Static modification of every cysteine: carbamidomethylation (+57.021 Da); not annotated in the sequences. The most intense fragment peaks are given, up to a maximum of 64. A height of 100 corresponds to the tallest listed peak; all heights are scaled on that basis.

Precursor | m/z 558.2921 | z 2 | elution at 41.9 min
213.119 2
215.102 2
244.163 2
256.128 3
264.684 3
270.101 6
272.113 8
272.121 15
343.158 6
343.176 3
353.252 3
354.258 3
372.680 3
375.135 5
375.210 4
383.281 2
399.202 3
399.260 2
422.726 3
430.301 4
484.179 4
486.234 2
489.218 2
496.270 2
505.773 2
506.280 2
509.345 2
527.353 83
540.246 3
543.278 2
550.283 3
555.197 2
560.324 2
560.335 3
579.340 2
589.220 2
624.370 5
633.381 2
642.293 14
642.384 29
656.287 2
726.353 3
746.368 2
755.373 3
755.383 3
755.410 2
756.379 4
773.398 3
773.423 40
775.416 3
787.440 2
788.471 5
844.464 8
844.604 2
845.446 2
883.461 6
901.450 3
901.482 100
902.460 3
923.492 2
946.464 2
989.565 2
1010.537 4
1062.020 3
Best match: DVGAMDPGLLK (high)
PTMs: none | Elemental formula: C48H82N12O16S | Calculated monoisotopic mass: 1114.5692 Da | Cleavages seen: 6 of 10 | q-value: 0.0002 | From protein: Chromosome partition protein Smc (NEF87_000731, A0ABY6HPH9) | Protein's organism: Candidatus Lokiarchaeum | Order not shown by the fragments: D1-V2, G8-K11
Interpreted peaks:
* 215.102 = b2
* 272.121 = b3
* 343.158 = b4
* 375.135 = int. GAMD
* 422.726 = y8(2+)
* 430.301 = y4
* 527.353 = y5
* 589.220 = b6
* 624.370 = y6-18
* 642.384 = y6
* 755.410 = y7-18
* 773.423 = y7
* 844.464 = y8
* 883.461 = y9-18
* 901.482 = y9

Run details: Taxonomy: Candidatus Lokiarchaeum ossiferum. Recorded for this sample: material: formaldehyde-crosslinked cell lysate; treatment: anti-Lokiactin antibody pull-down; extract: immunoprecipitation, on-bead digest. Proteolysis was carried out with trypsin. The experiment used timsTOF HT as its mass spectrometer.